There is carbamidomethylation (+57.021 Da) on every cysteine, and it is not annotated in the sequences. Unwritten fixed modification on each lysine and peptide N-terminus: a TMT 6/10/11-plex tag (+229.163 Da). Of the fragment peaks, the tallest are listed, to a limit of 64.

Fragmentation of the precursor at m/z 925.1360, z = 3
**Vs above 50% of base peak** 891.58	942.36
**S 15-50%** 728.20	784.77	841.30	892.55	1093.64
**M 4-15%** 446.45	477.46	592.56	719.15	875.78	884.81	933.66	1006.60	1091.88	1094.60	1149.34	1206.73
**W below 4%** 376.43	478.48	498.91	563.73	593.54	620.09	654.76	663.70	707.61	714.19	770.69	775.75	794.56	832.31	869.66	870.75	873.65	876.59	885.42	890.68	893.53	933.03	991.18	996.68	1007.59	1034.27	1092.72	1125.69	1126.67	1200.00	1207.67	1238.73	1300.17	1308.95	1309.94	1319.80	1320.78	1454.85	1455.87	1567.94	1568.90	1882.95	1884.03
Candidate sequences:
1) RGYFNEELSEILSDPSDDTK, 99%
Chemical formula: C115[13C]8H191N27[15N]2O43
Calculated monoisotopic mass: 2772.3860 Da
Bonds covered: 13 of 19
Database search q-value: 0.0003
From protein: Desmoplakin (Dsp, E9Q557)
Position in protein: 2406-2425
Species: Mus musculus
Stretches of unproven order: R1-E7
Fragment assignments: y1 376.43, y6^2 446.45, y2 477.46, y2 M+1 478.48, y3 592.56, y3 M+1 593.54, b8^2 620.09, b9^2 663.70, y4 707.61, b10-18^2 719.15, b10^2 728.20, b11^2 784.77, y5 794.56, b12^2 841.30, y6-18 873.65, b13-18^2 875.78, b13^2 884.81, y6 891.58, y6 M+1 892.55, b14-18^2 933.03, b14^2 942.36, y7 1006.60, y7 M+1 1007.59, b17^2 1091.88, y8 1093.64, y8 M+1 1094.60, b7 1125.69, b7 M+1 1126.67, b18^2 1149.34, y9 1206.73, y9 M+1 1207.67, b8 1238.73, y10 1319.80, y10 M+1 1320.78, b10 1454.85, b10 M+1 1455.87, b11 1567.94, b11 M+1 1568.90, b14 1882.95, b14 M+1 1884.03

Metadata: Origin (species): Mus musculus. The digestion used trypsin. Fragment spectra were generated by CID and measured on Orbitrap Fusion. Fragment m/z values are accurate only to about 0.5.